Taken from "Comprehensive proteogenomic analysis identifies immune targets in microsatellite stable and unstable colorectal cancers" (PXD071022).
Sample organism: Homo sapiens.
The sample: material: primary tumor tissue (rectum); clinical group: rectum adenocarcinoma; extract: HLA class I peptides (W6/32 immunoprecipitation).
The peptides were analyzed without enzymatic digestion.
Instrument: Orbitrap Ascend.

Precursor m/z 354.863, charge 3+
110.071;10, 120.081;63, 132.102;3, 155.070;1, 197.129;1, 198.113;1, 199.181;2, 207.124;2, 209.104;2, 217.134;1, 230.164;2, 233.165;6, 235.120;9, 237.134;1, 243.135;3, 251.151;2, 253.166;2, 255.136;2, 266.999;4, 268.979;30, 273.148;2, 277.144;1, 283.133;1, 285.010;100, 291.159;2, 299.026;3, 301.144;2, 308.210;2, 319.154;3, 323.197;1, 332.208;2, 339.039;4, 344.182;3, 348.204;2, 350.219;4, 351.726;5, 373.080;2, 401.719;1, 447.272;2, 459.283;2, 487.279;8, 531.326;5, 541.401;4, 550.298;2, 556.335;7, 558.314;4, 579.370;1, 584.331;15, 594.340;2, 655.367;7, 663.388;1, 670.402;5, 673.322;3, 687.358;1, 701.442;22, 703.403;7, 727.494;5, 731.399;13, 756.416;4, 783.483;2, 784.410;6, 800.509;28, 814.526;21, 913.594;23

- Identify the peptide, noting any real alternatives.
  FPHLVHAEL (prob. 98%)

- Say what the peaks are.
  132.10 y1, 594.34 b5, 731.40 b6, 401.72 b7 2+, 243.14 y2-H2O, 550.30 y5-H2O, 663.39 y6-H2O, 217.13 a2, 703.40 a6, 348.20 PHL internal, 350.22 HLV internal, 447.27 PHLV internal, 487.28 HLVH internal, 584.33 PHLVH internal, 655.37 PHLVHA internal, 110.07 imm(H), 120.08 imm(F)

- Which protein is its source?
  Mitochondrial Rho GTPase 2 (RHOT2, Q8IXI1), residues 576 to 584.

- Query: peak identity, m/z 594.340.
  At m/z 594.340 the ion is b5, which denotes the first 5 residues (FPHLV), charge 1+.